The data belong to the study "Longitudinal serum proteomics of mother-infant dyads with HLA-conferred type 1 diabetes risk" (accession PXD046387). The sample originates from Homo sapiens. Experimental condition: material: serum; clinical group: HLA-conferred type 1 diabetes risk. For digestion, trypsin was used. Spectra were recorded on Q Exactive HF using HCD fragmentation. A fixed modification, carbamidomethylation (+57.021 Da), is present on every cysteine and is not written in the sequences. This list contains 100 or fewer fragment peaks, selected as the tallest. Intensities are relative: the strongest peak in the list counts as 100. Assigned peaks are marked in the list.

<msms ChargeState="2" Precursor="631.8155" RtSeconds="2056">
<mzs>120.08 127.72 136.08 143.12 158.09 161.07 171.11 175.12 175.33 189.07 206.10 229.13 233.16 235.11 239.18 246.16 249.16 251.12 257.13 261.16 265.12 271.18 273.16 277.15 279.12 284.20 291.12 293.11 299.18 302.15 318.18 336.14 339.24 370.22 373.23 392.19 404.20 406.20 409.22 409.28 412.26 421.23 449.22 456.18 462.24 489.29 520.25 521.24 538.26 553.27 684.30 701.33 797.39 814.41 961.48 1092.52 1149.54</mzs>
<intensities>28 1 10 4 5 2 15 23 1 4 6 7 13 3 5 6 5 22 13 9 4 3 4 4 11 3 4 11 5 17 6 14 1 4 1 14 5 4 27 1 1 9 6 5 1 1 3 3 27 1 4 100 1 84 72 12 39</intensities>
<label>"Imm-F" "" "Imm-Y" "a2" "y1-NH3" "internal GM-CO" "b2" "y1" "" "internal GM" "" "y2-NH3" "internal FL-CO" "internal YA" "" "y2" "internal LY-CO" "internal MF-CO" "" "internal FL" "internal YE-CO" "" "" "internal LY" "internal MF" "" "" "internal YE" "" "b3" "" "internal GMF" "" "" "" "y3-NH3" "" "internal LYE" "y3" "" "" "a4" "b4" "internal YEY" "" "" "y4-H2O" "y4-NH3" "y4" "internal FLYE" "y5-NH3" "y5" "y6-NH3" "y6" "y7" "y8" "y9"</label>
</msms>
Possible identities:
1) LGMFLYEYAR	99%
Modifications: none; Theoretical neutral mass: 1261.6165 Da; Backbone bonds with an ion: 9 of 9; Protein match: Albumin (ALB, P02768); Residues: 351-360; Specificity: one end was not made by the enzyme